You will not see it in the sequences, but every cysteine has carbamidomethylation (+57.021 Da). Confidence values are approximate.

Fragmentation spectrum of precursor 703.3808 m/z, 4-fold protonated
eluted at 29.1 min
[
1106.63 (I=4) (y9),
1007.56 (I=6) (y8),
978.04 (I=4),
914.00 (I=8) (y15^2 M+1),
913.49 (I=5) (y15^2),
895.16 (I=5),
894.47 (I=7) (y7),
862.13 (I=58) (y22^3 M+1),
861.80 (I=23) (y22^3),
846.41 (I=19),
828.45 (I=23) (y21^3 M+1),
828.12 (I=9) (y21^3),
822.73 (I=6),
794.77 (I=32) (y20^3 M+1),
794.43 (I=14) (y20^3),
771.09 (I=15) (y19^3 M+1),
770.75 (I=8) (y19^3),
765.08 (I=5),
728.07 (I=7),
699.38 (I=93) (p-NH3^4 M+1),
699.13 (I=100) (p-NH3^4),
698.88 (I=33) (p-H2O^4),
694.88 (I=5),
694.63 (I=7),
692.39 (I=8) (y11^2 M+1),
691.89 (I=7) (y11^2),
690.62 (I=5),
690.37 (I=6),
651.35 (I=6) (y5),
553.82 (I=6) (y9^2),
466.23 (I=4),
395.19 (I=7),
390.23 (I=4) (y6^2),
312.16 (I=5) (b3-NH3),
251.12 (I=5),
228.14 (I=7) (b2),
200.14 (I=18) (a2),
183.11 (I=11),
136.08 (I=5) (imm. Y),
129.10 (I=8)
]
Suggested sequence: QVTTAENLKDQTVYIVLDKAEYLR
How sure: 0.90
Modified residues: none
Theoretical neutral mass: 2809.4862 Da
Bonds covered: 11 of 23
Source protein: Origin recognition complex subunit 5 (ORC5, O43913)
Position in protein: 108-131
Measured neutral mass: 2809.494 Da
Order not fixed by the main ion series: Q1-V2, E6-K9, D10-V13, Y14-I15, A20-R24

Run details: The sample analysed here came from Homo sapiens. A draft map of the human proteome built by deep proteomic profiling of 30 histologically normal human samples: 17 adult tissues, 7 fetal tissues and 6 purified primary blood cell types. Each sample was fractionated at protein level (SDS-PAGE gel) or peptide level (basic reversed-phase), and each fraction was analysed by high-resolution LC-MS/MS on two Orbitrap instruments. Recorded for this sample: clinical group: histologically normal; time: fetal; material: ovary; extract: basic reversed-phase peptide fractionation; method: basic reversed-phase fractionation, LTQ Orbitrap Velos; fraction: 18. The digesting enzyme was trypsin. Fragmentation: HCD.